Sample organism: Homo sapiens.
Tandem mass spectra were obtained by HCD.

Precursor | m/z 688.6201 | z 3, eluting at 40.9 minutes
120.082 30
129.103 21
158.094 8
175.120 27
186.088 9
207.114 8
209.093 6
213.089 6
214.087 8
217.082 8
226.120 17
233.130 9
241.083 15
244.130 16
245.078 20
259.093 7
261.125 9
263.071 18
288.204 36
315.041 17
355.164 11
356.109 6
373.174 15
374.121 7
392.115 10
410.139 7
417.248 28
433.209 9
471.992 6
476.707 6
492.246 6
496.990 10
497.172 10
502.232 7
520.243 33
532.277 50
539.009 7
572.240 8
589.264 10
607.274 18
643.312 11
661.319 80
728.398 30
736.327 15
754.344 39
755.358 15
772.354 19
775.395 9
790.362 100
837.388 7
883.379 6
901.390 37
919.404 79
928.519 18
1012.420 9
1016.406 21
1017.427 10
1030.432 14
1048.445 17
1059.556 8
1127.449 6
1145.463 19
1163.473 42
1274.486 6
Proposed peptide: DKEFSFM(ox)DEEEEDEIR (prob. 99%)
Calculated monoisotopic mass: 2062.8313 Da
Matched intensity: 75%
Bond coverage: 14 of 15
Observed mass: 2062.838 Da
Order not shown by the fragments: D1-K2
Annotation:
y1+	175.12
y2+	288.20
y3+	417.25
y4+	532.28
y5+	661.32
y6+	790.36
y7+	919.40
y8+	1048.45
y9+	1163.47
b2+	244.13
b3+	373.17
b4+	520.24
b5+	607.27
b6+	754.34
b8+	1016.41
b10+	1274.49
y1-NH3+	158.09
y5-H2O+	643.31
y6-H2O+	772.35
y8-H2O+	1030.43
b2-H2O+	226.12
b3-H2O+	355.16
b4-H2O+	502.23
b5-H2O+	589.26
b6-H2O+	736.33
b7-CH4SO+	837.39
b9-H2O+	1127.45
a4+	492.25
int. DE-CO	217.08
int. EE-H2O	241.08
int. DE	245.08
int. EE	259.09
int. M(ox)D	263.07
int. DEE-H2O	356.11
int. DEE	374.12
int. M(ox)DE	392.12
int. FM(ox)D	410.14
int. SFM(ox)D	497.17
imm F	120.08